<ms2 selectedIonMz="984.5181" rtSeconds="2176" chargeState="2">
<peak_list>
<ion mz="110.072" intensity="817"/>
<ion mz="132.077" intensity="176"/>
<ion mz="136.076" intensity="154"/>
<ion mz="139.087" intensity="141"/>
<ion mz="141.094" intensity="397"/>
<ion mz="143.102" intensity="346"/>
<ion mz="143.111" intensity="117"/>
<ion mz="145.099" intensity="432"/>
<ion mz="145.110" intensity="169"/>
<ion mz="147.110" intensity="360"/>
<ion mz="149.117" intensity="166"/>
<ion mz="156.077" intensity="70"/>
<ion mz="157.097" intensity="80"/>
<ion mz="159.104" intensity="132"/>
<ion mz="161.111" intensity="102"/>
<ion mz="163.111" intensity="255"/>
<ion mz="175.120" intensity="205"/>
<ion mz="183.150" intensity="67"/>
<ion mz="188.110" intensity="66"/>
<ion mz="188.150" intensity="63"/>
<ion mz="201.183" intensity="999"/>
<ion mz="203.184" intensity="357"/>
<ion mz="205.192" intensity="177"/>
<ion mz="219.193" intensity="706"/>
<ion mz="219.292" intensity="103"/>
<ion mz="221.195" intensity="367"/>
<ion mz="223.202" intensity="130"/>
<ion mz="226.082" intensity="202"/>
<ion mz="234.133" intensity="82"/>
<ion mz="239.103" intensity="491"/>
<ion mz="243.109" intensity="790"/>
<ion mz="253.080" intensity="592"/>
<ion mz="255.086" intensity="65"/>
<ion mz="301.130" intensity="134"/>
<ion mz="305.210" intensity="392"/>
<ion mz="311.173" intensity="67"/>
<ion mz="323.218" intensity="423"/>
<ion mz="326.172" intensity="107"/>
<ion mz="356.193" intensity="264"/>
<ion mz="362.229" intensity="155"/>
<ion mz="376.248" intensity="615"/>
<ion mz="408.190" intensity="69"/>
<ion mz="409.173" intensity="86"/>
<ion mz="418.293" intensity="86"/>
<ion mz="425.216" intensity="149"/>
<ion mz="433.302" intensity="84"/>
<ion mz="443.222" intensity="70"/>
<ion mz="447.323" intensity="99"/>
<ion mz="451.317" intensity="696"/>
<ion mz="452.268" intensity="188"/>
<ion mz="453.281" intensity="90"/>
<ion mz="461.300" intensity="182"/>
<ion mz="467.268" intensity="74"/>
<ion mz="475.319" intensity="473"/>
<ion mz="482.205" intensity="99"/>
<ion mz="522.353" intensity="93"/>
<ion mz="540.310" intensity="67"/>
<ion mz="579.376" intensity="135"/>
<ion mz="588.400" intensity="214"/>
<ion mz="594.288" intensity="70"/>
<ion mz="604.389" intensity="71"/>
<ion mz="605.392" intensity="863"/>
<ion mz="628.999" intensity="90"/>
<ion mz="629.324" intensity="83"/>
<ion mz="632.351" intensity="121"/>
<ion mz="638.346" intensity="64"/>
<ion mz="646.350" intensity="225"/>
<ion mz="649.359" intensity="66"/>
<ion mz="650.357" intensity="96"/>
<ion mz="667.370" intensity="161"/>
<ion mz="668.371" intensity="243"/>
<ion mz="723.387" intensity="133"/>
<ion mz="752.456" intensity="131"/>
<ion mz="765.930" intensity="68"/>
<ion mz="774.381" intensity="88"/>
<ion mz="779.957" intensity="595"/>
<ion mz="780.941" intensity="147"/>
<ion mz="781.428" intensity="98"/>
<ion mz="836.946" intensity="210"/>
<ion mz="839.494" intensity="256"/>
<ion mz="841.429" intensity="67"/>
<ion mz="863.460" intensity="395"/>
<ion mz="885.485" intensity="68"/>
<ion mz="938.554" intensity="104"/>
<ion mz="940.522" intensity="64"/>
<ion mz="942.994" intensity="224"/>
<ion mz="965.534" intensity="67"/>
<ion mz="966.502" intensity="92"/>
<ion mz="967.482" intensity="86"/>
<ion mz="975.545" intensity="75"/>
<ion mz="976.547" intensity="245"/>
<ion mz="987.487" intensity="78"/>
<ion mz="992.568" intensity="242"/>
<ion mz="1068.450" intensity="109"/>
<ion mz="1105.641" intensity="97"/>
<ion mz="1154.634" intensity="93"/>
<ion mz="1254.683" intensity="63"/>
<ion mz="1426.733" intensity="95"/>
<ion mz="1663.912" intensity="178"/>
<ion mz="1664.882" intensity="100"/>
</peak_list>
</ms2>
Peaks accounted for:
451.317  y1
605.392  y3
752.456  y4
839.494  y5
938.554  y6
1154.634  y8
1426.733  y11
863.460  y14^2+
243.109  b2
356.193  b3
443.222  b4
226.082  b2-NH3
425.216  b4-H2O
305.210  whole tag
Best hit: NQISVGSQSEVSFPGK[iTRAQ8plex]
Chance of being right: 99%
Alternative assignments: none found
Modified residues: an iTRAQ 8-plex tag on K16; Matched intensity: 22%; Bond coverage: 10 of 15; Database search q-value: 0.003; Protein match: Putative filamin-A isoform X4 (C7M84_021889, A0A3R7Q393); Location: 230-245; Organism: Penaeus vannamei; Measured neutral mass: 1967.022 Da; Stretches of unproven order: N1-Q2, G6-Q8, S9-E10, P14-G15

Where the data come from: Material from Penaeus vannamei was analysed. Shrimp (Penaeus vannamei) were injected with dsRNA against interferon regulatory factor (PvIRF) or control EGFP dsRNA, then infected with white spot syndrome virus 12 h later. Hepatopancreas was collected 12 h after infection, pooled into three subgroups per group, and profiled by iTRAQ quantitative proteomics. Conditions of this sample: material: hepatopancreas; treatment: white spot syndrome virus infection; time: 12 h post infection. Cleaved with trypsin. Acquisition was done on Q Exactive HF.